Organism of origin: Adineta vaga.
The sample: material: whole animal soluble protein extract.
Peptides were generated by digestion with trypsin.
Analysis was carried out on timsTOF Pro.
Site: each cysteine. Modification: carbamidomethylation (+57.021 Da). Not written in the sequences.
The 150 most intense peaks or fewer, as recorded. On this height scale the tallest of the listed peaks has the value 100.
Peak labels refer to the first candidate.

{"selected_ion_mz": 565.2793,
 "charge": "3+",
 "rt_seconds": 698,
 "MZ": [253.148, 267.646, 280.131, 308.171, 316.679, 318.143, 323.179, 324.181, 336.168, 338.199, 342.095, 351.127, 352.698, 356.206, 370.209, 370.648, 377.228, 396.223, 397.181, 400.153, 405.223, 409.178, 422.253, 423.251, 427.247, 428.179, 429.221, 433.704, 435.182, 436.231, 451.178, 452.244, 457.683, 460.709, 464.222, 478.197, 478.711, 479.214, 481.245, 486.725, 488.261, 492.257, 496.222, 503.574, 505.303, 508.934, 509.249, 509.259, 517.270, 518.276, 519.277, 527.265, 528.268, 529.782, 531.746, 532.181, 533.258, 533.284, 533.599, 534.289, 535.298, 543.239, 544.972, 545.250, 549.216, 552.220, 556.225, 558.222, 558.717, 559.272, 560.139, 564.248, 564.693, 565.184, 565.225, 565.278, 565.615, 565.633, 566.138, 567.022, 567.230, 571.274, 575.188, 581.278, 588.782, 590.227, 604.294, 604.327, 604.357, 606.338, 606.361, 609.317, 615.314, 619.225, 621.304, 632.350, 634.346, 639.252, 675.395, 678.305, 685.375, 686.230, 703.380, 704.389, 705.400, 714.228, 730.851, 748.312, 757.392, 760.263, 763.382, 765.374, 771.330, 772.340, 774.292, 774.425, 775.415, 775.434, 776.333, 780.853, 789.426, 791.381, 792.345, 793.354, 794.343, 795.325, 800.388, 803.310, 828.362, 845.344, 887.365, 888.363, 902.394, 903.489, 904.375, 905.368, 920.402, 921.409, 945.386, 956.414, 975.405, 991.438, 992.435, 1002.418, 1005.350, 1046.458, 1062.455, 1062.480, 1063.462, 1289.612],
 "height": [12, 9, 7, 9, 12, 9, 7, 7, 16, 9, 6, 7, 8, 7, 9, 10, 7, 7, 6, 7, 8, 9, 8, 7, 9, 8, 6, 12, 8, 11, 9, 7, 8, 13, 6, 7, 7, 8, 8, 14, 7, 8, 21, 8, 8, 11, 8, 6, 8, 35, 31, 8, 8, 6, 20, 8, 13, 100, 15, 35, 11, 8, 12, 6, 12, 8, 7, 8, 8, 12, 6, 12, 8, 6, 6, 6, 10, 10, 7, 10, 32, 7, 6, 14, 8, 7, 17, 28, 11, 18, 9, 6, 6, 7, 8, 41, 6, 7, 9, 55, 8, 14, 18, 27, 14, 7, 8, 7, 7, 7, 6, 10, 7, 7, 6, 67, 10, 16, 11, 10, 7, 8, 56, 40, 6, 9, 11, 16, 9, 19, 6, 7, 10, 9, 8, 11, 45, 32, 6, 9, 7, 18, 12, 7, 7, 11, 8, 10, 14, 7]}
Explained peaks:
- b6-NH3++, 308.171
- b6++, 316.679
- int(QVAA), 370.209
- a4, 377.228
- b4, 405.223
- int(AHVQ), 436.231
- y7++, 460.709
- y8++, 496.222
- y13+++, 509.249
- y4, 518.276
- y9++, 531.746
- b5, 533.284
- b5 13C, 534.289
- p-H2O+++, 559.272
- p+++, 565.278
- p+++ 13C, 565.615
- y10++, 581.278
- b11++, 588.782
- a6, 604.357
- b6, 632.350
- a7, 675.395
- y5, 678.305
- b7-H2O, 685.375
- b7, 703.380
- b8-NH3, 757.392
- y13++, 763.382
- b8, 774.425
- b8 13C, 775.434
- y6, 792.345
- y6 13C, 793.354
- y7, 920.402
- y7 13C, 921.409
- y8, 991.438
- y8 13C, 992.435
- y9, 1062.480
- y11, 1289.612
Plausible peptides:
* PAHVQVAAQNCYHAK | 0.99
PTMs: only the fixed ones; Precursor error: +0.4 ppm; Share of listed intensity explained: 43%; Bonds covered: 9 of 14; Precursor neutral mass: 1692.816 Da; Order not shown by the fragments: P1-A2, H3-V4, Y12-K15